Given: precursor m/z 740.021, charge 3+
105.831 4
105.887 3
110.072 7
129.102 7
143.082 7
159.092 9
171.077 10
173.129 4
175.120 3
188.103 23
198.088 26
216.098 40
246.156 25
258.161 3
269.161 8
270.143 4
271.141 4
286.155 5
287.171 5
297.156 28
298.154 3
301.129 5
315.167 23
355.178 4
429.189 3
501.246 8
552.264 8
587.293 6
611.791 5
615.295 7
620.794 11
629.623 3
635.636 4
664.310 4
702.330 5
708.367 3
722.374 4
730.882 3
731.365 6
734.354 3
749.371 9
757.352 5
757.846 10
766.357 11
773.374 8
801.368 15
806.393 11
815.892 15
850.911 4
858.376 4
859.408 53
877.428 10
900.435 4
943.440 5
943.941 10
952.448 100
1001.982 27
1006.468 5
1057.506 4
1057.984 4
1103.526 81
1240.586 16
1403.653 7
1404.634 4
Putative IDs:
* NTVWSVQYHPEAGPGPHDAR, secure
Monoisotopic mass: 2217.0352 Da; Backbone bonds with an ion: 15 of 19; From protein: Carbamoyl phosphate synthase small chain (carA, Q6LWW5); Residues: 328-347; Neutral mass: 2217.041 Da; Order not fixed by the main ion series: N1-T2, P14-G15, P16-D18
Identified fragments:
105.831 4 ?
105.887 3 ?
110.072 7 Imm-H
129.102 7 ?
143.082 7 ?
159.092 9 Imm-W
171.077 10 ?
173.129 4 ?
175.120 3 y1
188.103 23 a2
198.088 26 b2-H2O
216.098 40 b2
246.156 25 y2
258.161 3 internal-VW-CO
269.161 8 ?
270.143 4 ?
271.141 4 ?
286.155 5 internal-VW
287.171 5 a3
297.156 28 b3-H2O
298.154 3 y5²⁺
301.129 5 internal-YH
315.167 23 b3
355.178 4 ?
429.189 3 internal-QYH
501.246 8 b4
552.264 8 y11²⁺
587.293 6 ?
611.791 5 y12-H2O²⁺
615.295 7 ?
620.794 11 y12²⁺
629.623 3 ?
635.636 4 ?
664.310 4 ?
702.330 5 y13²⁺
708.367 3 ?
722.374 4 ?
730.882 3 ?
731.365 6 y7-H2O
734.354 3 ?
749.371 9 y7
757.352 5 y14-H2O²⁺
757.846 10 y14-NH3²⁺
766.357 11 y14²⁺
773.374 8 ?
801.368 15 ?
806.393 11 y8
815.892 15 y15²⁺
850.911 4 ?
858.376 4 ?
859.408 53 y16²⁺
877.428 10 y9
900.435 4 ?
943.440 5 y17-H2O²⁺
943.941 10 y17-NH3²⁺
952.448 100 y17²⁺
1001.982 27 y18²⁺
1006.468 5 y10
1057.506 4 ?
1057.984 4 ?
1103.526 81 y11
1240.586 16 y12
1403.653 7 y13
1404.634 4 ?

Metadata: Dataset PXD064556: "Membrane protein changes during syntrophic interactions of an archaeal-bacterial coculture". Species listed for the study: Nitratidesulfovibrio vulgaris str. Hildenborough and Methanococcus maripaludis S2. Protease: trypsin. MS instrument: Orbitrap Exploris 480 | fragmentation: HCD.